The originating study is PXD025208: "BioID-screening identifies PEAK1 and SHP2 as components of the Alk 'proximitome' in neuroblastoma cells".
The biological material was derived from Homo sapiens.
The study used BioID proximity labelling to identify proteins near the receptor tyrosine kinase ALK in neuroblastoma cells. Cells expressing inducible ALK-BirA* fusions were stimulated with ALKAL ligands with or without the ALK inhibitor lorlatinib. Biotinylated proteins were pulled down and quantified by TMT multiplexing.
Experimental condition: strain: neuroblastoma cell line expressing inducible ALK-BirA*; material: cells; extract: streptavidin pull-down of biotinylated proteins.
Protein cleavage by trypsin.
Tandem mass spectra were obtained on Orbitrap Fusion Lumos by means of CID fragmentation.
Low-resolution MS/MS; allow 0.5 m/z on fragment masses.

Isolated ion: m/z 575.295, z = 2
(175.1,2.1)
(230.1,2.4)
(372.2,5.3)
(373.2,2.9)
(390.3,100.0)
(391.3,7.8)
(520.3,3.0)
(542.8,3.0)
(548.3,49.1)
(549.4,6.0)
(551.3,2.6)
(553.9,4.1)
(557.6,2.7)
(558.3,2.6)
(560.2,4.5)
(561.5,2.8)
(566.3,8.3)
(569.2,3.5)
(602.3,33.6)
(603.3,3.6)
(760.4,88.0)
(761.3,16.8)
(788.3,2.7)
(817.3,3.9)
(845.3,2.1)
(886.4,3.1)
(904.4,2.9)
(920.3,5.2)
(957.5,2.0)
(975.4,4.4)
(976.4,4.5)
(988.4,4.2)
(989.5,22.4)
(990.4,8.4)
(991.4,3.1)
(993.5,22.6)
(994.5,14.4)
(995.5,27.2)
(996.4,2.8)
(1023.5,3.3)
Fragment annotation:
ion	m/z
y_1 +R	175.1
y_4 +GSA	390.3
y_6 +PD	602.3
y_8 +GE	788.3
b_3 +[TMTpro]-GGE	548.3
b_5 +PD	760.4
b_6 +G	817.3
b_7 +S	904.4
b_8 +A	975.4
y_4-H2O	372.2
b_7-H2O	886.4
b_8-H2O	957.5
a_3	520.3
precursor-H2O²⁺	566.3
b_3 13C	549.4
y_6 13C	603.3
b_5 13C	761.3
Interpretation: [TMTpro]-GGEPDGSAR, probability 0.99
Modifications: a TMTpro tag on the N-terminus
Calculated monoisotopic mass: 1148.5747 Da
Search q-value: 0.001
Neutral mass: 1148.575 Da
Residues whose order the peaks leave open: G2-E3, P4-D5